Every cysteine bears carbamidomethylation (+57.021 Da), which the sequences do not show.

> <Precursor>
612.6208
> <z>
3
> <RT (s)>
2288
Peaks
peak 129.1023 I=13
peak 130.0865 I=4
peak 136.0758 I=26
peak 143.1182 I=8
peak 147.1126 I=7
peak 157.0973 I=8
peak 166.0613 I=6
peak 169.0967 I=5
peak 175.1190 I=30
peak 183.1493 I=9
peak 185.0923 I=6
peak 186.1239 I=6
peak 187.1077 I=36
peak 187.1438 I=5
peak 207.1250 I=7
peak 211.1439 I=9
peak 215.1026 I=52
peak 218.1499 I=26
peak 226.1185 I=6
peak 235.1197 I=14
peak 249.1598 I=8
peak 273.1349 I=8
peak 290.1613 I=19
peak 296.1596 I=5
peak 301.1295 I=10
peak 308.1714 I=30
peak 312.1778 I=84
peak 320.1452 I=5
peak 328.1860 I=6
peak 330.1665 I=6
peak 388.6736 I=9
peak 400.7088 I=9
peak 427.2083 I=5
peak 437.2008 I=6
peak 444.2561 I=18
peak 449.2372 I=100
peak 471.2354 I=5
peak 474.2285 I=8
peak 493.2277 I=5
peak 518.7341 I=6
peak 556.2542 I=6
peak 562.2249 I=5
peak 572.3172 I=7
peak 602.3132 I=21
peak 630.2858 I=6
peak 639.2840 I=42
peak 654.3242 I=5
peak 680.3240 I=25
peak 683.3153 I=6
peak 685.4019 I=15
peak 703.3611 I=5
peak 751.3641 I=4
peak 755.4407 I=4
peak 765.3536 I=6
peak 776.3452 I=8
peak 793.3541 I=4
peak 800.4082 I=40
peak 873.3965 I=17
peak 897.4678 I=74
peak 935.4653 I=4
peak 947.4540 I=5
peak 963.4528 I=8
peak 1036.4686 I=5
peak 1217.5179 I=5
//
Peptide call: GLHYTLDYPHPDDHR - almost certain, 99%
Theoretical neutral mass: 1834.8387 Da; Precursor error: +1.0 ppm; Share of listed intensity explained: 35%; Cleavages seen: 9 of 14; Precursor neutral mass: 1834.841 Da
Interpreted peaks: {"imm. Y": 136.08, "a2": 143.12, "y1": 175.12, "b3-H2O": 290.16, "b3": 308.17, "y2": 312.18, "y5++": 320.15, "int. TLD": 330.17, "y6++": 388.67, "y3": 427.21, "y7++": 437.20, "b4": 471.24, "int. YTLD": 493.23, "y8++": 518.73, "int. PHPDD": 562.22, "y5": 639.28, "y11++": 683.32, "y6": 776.35, "y7": 873.40, "a8": 935.47, "b8": 963.45, "y8": 1036.47}

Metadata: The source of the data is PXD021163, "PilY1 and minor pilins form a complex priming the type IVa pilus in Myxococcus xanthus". Organism: Myxococcus xanthus DK 1622. Sample conditions: strain: DK1622 derivative. The proteins had been digested by trypsin. The peptides were measured on Q Exactive.